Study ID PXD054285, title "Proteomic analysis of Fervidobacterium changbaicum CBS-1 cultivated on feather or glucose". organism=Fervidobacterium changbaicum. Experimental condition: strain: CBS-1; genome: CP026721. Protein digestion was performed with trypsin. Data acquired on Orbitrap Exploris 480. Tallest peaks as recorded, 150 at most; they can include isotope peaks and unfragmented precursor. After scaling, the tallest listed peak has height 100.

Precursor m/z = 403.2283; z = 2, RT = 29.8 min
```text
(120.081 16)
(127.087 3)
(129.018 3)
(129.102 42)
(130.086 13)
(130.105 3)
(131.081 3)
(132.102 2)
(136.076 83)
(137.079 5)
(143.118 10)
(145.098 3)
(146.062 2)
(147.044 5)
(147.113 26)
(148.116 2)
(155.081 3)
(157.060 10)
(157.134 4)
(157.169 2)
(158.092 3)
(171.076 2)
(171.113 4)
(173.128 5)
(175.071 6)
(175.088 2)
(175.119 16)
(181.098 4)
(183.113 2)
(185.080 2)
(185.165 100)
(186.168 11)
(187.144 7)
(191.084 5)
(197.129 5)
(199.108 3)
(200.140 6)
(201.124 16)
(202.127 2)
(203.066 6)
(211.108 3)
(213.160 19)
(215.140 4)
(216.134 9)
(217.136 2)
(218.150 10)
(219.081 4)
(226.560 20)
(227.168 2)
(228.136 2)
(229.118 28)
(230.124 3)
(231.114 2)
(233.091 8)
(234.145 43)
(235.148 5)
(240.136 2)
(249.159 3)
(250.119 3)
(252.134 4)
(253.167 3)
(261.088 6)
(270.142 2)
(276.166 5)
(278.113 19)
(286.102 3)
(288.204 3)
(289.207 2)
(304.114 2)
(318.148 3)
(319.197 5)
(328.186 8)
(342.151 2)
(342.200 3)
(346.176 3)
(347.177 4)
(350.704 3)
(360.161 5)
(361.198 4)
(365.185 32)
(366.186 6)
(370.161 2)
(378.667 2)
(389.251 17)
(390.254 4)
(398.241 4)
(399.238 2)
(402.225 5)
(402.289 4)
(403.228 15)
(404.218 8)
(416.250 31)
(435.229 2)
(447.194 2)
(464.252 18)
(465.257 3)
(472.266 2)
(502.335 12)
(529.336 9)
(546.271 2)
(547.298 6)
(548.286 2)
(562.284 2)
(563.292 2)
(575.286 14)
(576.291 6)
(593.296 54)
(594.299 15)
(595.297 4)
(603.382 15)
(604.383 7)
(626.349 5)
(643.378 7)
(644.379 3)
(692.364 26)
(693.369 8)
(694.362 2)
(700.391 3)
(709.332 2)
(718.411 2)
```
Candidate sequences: {"LVEVMSK": "near certain"}
Molecular formula: C35H64N8O11S; Monoisotopic mass: 804.4415 Da; Bonds covered: 6 of 6; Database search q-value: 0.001; Protein match: Probable glycine dehydrogenase (decarboxylating) subunit 1 (gcvPA, A0ABX5QQR5); Residues: 435-441; Species: Fervidobacterium changbaicum; Order taken from the database: none
Annotated peaks: 129.102 y1-H2O; 130.086 y1-NH3; 130.105 y1-H2O M+1; 147.113 y1; 148.116 y1 M+1; 185.165 a2; 186.168 a2 M+1; 213.160 b2; 216.134 y2-H2O; 217.136 y2-H2O M+1; 234.145 y2; 235.148 y2 M+1; 318.148 int VMS; 328.186 int VEV; 342.151 int EVM-H2O; 342.200 b3; 347.177 y3-H2O; 360.161 int EVM; 365.185 y3; 366.186 y3 M+1; 403.228 precursor++; 464.252 y4; 465.257 y4 M+1; 575.286 y5-H2O; 576.291 y5-H2O M+1; 593.296 y5; 594.299 y5 M+1; 595.297 y5 M+2; 692.364 y6; 693.369 y6 M+1